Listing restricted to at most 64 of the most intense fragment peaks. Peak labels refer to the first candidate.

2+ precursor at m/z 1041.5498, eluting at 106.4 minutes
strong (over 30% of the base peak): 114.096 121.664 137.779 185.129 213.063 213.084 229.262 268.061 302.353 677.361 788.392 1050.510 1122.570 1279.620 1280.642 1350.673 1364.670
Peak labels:
- 788.392: y6+
- 1050.510: y8+
- 1279.620: y11+
- 1350.673: y12+
- 185.129: b2+
Peptide matches:
- ALLYSALAGTAYVSYSLYR, probability 0.90
Calculated monoisotopic mass: 2081.0833 Da | Error: +0.8 ppm | Bond coverage: 5 of 18 | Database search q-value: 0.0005 | Protein's organism: Saccharomyces cerevisiae | Observed mass: 2081.085 Da | Order taken from the database: A1-L2, L3-L7, G9-A11, Y12-V13, S14-R19

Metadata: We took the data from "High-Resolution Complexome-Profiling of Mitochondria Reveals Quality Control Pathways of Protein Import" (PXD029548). This sample is of Saccharomyces cerevisiae origin. The sample: material: isolated mitochondria; extract: digitonin-solubilised protein complexes, blue native gel slice; fraction: gel slice 113. The peptides come from proteins digested with trypsin. The instrument was Orbitrap Exploris 480.